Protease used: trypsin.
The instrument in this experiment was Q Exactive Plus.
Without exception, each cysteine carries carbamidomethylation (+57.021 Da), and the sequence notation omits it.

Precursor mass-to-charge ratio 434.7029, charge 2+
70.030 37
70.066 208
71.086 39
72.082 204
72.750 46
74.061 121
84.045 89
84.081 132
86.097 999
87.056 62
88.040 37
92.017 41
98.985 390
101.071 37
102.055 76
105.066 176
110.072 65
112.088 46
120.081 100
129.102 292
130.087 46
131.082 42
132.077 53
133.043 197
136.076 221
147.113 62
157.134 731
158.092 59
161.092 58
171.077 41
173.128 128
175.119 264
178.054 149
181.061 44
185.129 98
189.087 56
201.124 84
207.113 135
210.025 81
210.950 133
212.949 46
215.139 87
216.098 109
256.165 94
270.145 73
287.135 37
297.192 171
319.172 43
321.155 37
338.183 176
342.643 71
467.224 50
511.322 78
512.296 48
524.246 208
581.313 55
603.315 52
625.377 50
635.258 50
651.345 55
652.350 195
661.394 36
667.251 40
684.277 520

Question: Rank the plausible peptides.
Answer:
1. AICGEYR - confident

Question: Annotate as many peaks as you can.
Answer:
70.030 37 unknown
70.066 208 unknown
71.086 39 unknown
72.082 204 unknown
72.750 46 unknown
74.061 121 unknown
84.045 89 E-18 immonium
84.081 132 unknown
86.097 999 L/I immonium
87.056 62 unknown
88.040 37 unknown
92.017 41 unknown
98.985 390 unknown
101.071 37 unknown
102.055 76 E immonium
105.066 176 unknown
110.072 65 unknown
112.088 46 R-17 immonium
120.081 100 unknown
129.102 292 unknown
130.087 46 unknown
131.082 42 unknown
132.077 53 unknown
133.043 197 C(cam) immonium
136.076 221 Y immonium
147.113 62 unknown
157.134 731 a2
158.092 59 y1-17
161.092 58 unknown
171.077 41 unknown
173.128 128 unknown
175.119 264 y1
178.054 149 unknown
181.061 44 unknown
185.129 98 b2
189.087 56 unknown
201.124 84 unknown
207.113 135 unknown
210.025 81 unknown
210.950 133 unknown
212.949 46 unknown
215.139 87 unknown
216.098 109 unknown
256.165 94 unknown
270.145 73 unknown
287.135 37 unknown
297.192 171 unknown
319.172 43 unknown
321.155 37 y2-17
338.183 176 y2
342.643 71 y5^2
467.224 50 y3
511.322 78 unknown
512.296 48 unknown
524.246 208 y4
581.313 55 unknown
603.315 52 unknown
625.377 50 unknown
635.258 50 unknown
651.345 55 unknown
652.350 195 unknown
661.394 36 unknown
667.251 40 y5-17
684.277 520 y5

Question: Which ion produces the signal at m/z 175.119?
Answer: That peak, m/z 175.119, is y1: the last residue (R), charge 1+.

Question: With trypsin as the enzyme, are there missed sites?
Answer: No site was missed.